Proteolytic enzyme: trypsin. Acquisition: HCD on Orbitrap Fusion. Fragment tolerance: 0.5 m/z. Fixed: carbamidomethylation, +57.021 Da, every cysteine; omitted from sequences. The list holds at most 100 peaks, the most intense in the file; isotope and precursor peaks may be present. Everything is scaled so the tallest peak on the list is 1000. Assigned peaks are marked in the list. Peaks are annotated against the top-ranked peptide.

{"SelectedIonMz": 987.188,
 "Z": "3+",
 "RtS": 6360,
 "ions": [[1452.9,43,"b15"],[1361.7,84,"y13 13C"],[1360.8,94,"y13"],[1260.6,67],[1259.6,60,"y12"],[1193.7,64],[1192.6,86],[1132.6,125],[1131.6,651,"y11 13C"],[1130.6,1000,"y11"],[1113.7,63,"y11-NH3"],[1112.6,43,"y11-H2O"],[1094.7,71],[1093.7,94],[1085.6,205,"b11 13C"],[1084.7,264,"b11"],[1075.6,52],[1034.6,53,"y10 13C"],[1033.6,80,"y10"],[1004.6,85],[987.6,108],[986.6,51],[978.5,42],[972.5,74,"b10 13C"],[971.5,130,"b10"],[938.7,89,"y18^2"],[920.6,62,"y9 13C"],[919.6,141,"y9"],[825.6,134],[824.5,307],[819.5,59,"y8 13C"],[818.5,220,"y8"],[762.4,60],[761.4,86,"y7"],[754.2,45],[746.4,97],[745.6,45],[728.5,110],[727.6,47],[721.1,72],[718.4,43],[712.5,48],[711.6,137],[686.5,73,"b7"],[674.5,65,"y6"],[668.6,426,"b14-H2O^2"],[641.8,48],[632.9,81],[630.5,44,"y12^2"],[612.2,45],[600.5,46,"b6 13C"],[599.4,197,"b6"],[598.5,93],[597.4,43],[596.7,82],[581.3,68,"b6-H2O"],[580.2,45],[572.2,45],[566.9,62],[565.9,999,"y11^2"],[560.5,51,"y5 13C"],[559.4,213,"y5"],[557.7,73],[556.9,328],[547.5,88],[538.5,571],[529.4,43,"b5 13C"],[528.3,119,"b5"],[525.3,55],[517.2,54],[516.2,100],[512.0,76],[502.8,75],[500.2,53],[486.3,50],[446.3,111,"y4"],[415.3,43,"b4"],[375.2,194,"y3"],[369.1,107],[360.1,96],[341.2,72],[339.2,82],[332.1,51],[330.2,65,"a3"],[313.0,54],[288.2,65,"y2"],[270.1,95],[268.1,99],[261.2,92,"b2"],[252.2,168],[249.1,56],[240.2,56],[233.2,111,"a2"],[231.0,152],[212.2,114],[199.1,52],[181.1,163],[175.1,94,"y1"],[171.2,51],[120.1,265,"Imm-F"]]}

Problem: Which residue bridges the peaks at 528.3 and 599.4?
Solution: A residue mass of 71.0, that of alanine (A), matches the observed gap of 71.1.

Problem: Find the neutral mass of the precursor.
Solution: Take the m/z, subtract 1.00728, multiply what remains by 3, and you get 2958.542 Da.

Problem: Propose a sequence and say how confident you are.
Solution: FLPGIASGDILPTAVFTEPNTGSDLASLR
Confidence: very high

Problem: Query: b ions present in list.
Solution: b2, b4, b5, b6, b7, b10, b11 and b15.